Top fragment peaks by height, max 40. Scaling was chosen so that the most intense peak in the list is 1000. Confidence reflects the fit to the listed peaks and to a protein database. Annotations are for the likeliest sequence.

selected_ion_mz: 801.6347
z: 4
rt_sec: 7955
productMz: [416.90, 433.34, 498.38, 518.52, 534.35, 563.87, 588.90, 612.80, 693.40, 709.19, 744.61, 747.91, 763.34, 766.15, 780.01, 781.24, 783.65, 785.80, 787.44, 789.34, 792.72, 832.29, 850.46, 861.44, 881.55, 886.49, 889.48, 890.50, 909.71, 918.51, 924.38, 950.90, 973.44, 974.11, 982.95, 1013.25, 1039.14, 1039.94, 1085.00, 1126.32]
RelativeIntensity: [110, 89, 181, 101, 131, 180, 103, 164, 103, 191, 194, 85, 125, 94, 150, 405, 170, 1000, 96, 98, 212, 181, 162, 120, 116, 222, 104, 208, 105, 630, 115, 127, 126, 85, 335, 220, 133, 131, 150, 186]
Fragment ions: 433.34 y2 +GK[TMT6plex]; 534.35 y3 +T; 861.44 y13(2+); 918.51 y15(2+) +GG; 612.80 y15(3+); 982.95 y16(2+) +E; 693.40 y17(3+) +L; 763.34 b5; 850.46 b6 +S; 785.80 b13(2+); 1085.00 b18(2+); 832.29 b6-H2O; 924.38 y23(3+) or b23(3+)
Rank 1: [TMT6plex]-GFETVSYLLEGGSM[Oxidation]AHEDFC[Carbamidomethyl]GHTGK[TMT6plex]
Probability: 0.99
Calculated monoisotopic mass: 3202.5105 Da | Precursor error: -0.3 ppm | Explained intensity: 44% | Bond coverage: 10 of 24 | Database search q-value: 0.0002 | Protein: Pirin (PIR, O00625) | Position in protein: 60-84 | Protein's organism: Homo sapiens

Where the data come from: The biological source of the sample is Homo sapiens. The study tests whether modulating Wnt signalling (WNT3A, WNT4, WNT5A, WNT5B, WNT5A plus WNT5B, or the tankyrase inhibitor G007-LK) helps hiPSC-derived stage 7 insulin-producing cells mature toward adult human islets. Cells from three hiPSC lines at stages S6, S7 day 7, S7 day 14 and Wnt-modulated S7 cells, together with pooled adult human islets, were compared by TMT 11-plex global proteomics. Each LC-MS run is one basic-pH fraction of a multiplexed pool, so each run holds all conditions. Sample details: run type: fraction series; material: hiPSC-derived pancreatic endocrine cells and adult pancreatic islets (mixed in TMT pool); extract: basic pH reversed-phase peptide fraction. Peptides were produced with trypsin as the protease. Which instrument and fragmentation? Orbitrap Fusion and CID. MS2 resolution: low (0.5 m/z tolerance).